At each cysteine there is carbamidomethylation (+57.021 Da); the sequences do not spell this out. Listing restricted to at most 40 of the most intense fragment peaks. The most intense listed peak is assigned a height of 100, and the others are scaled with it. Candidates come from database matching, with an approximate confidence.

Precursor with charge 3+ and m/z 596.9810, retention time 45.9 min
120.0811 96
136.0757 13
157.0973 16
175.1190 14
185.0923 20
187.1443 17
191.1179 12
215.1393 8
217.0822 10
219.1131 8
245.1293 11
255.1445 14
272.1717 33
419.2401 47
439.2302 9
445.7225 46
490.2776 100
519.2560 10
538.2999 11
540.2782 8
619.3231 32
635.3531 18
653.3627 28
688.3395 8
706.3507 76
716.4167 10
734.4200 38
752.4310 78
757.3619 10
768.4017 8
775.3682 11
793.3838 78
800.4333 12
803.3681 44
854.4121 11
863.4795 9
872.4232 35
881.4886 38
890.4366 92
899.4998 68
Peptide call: TLSHTLVFPSSEAFPR, near certain
PTMs: none | Calculated mass: 1787.9206 Da | Cleavages seen: 13 of 15 | Protein match: tRNA wybutosine-synthesizing protein 4 (LCMT2, O60294) | Protein positions: 316-331 | Species: Homo sapiens | Measured neutral mass: 1787.921 Da
Matched peaks: 120.0811 (immonium F), 157.0973 (int PS-CO), 175.1190 (y1+), 185.0923 (int PS), 187.1443 (a2+), 191.1179 (int AF-CO), 215.1393 (b2+), 217.0822 (int SE), 219.1131 (int AF), 245.1293 (int FP), 255.1445 (y2-NH3+), 272.1717 (y2+), 419.2401 (y3+), 439.2302 (b4+), 445.7225 (y8++), 490.2776 (y4+), 519.2560 (y9++), 540.2782 (b5+), 619.3231 (y5+), 635.3531 (b6-H2O+), 653.3627 (b6+), 688.3395 (y6-H2O+), 706.3507 (y6+), 734.4200 (b7-H2O+), 752.4310 (b7+), 775.3682 (y7-H2O+), 793.3838 (y7+), 872.4232 (y8-H2O+), 881.4886 (b8-H2O+), 890.4366 (y8+), 899.4998 (b8+)

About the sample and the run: The biological material was derived from Homo sapiens. Fragmentation technique: HCD.